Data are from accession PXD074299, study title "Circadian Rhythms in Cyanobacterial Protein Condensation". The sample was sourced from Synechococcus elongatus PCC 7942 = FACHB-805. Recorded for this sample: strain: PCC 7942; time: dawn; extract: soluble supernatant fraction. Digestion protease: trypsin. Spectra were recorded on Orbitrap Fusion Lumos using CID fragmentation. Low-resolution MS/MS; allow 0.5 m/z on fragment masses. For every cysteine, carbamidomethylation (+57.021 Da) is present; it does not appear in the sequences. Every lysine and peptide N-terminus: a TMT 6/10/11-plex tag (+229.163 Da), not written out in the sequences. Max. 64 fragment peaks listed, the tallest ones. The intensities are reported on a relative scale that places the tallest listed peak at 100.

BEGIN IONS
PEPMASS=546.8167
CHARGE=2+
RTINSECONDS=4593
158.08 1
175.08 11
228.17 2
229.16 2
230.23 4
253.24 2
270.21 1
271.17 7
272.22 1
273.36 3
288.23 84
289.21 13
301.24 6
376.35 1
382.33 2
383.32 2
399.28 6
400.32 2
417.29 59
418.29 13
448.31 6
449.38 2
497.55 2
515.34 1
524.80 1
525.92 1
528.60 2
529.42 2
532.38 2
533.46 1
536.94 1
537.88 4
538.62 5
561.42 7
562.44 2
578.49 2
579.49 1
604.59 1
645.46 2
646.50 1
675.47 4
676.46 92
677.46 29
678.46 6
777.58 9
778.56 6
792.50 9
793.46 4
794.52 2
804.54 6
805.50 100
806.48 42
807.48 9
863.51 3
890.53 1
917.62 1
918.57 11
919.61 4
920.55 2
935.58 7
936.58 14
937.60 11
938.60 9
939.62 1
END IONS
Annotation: y(1) +R at 175.08 | y(2) +L at 288.23 | y(3) +E at 417.29 | y(4) +D at 532.38 | y(5) +L at 645.46 | y(6) +F at 792.50 | b(1) +A at 301.24 | b(2) +F at 448.31 | b(3) +L at 561.42 | b(4) +D at 676.46 | b(5) +E at 805.50 | b(6) +L at 918.57 | y(2)-NH3 at 271.17 | y(3)-H2O at 399.28 | a(1) at 273.36 | a(5) at 777.58 | p-H2O^2+ at 537.88 | y(3) M+1 at 418.29 | b(2) M+1 at 449.38 | b(3) M+1 at 562.44 | y(5) M+1 at 646.50 | b(4) M+1 at 677.46 | y(6) M+1 at 793.46 | b(5) M+1 at 806.48 | b(6) M+1 at 919.61
Assignment: AFLDELR
Probability: 0.99
PTMs: only the fixed ones | Molecular formula: C47[13C]4H82N11[15N]O14 | Matched intensity: 79% | Protein match: Glutathione synthetase (gshB, O32463) | Observed mass: 1091.619 Da | Order not shown by the fragments: none